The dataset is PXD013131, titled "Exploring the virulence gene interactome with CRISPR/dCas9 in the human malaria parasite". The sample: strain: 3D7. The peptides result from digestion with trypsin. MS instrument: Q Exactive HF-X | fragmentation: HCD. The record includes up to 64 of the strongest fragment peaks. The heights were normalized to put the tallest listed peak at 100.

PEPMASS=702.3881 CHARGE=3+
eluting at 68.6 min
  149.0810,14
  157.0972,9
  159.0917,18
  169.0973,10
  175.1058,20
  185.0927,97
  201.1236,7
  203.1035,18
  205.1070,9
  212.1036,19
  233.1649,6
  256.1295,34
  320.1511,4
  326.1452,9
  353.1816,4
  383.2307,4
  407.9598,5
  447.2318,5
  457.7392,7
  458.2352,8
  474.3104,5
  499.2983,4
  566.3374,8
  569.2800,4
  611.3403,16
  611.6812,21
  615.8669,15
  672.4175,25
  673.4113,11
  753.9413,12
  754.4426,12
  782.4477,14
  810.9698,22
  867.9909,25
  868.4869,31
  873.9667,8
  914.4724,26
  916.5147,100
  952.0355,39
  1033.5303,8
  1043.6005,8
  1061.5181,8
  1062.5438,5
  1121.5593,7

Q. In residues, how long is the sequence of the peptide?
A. Number of residues: 19.

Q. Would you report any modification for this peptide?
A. No reportable modification.

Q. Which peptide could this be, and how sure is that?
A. TTAPNNYLVRPSFGLISVR
How sure: secure

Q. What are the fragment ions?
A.
m/z 169.0973: internal AP
m/z 175.1058: a2
m/z 185.0927: b2-H2O
m/z 201.1236: internal IS
m/z 203.1035: b2
m/z 212.1036: internal PN
m/z 256.1295: b3-H2O
m/z 326.1452: internal PNN
m/z 353.1816: b4-H2O
m/z 474.3104: y4
m/z 566.3374: y10++
m/z 615.8669: y11++
m/z 672.4175: y12++
m/z 753.9413: y13++
m/z 754.4426: y13++ isotope
m/z 810.9698: y14++
m/z 867.9909: y15++
m/z 868.4869: y15++ isotope
m/z 916.5147: y16++
m/z 952.0355: y17++

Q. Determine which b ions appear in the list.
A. b2.

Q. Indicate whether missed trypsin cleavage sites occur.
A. It has none.